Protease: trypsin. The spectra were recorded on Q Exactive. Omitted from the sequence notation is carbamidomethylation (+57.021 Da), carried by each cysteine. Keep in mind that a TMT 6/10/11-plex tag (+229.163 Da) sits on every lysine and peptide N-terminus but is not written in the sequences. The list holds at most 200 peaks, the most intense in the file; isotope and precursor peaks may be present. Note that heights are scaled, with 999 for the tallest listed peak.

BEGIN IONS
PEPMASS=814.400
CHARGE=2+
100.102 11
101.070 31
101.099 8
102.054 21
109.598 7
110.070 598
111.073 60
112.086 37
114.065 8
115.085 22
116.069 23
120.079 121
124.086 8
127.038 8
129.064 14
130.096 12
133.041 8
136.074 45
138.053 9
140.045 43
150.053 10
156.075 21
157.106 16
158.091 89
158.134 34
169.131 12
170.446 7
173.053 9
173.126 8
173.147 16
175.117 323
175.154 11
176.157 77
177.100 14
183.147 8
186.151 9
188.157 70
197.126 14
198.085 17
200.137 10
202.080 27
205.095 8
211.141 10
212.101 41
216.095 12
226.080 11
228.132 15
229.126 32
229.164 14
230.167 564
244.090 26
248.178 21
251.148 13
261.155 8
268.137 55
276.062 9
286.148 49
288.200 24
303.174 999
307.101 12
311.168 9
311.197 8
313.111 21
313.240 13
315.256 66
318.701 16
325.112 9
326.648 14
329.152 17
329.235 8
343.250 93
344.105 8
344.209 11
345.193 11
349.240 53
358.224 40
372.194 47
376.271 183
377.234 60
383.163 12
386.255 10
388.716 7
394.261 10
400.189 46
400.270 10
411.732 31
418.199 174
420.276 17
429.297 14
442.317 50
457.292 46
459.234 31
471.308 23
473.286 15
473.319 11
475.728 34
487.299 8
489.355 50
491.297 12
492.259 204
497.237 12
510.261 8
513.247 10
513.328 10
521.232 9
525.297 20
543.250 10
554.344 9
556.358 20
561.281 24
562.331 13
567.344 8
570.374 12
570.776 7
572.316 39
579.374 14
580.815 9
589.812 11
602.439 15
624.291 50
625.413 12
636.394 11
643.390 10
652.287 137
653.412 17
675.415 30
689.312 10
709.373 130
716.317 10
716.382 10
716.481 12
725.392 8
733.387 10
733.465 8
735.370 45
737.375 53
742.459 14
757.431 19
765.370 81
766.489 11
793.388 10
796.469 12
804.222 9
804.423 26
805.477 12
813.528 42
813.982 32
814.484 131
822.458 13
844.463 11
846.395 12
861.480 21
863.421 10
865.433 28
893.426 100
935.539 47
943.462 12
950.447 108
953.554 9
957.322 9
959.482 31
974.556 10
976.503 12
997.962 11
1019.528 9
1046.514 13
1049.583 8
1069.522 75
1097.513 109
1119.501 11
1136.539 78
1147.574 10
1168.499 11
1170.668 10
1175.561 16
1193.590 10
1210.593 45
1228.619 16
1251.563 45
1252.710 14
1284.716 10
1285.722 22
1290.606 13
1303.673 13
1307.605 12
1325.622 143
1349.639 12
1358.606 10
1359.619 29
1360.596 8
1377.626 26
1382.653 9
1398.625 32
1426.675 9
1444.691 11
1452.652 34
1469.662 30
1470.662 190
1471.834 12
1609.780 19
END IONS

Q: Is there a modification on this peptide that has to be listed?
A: The answer is yes: deamidation on N9.

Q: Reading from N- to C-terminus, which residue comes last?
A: Arginine, i.e. R.

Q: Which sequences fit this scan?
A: FDCIQGFLN(deam)GAR
Posterior probability: 99%

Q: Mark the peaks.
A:
101.070 imm. Q
112.086 imm. R-NH3
120.079 imm. F
129.064 internal GA
133.041 imm. C(cam)
157.106 y1-H2O
158.091 y1-NH3
173.053 internal N(deam)G
175.117 y1
177.100 internal GF-CO
205.095 internal GF
229.126 y2-NH3
230.167 tag ion
244.090 internal N(deam)GA
261.155 internal FL
276.062 internal DC
286.148 y3-NH3
303.174 y3
349.240 a1
377.234 b1
400.189 y4-H2O
418.199 y4
492.259 b2
624.291 a3
652.287 b3
735.370 y7
737.375 a4
765.370 b4
846.395 y8-NH3
863.421 y8
865.433 a5
893.426 b5
950.447 b6
959.482 y9-NH3
976.503 y9
1069.522 a7
1097.513 b7
1119.501 y10-NH3
1136.539 y10
1210.593 b8
1251.563 y11
1307.605 b9-H2O
1325.622 b9
1382.653 b10

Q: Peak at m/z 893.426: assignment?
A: That peak, m/z 893.426, is b5: the first 5 residues (FDCIQ), charge 1+.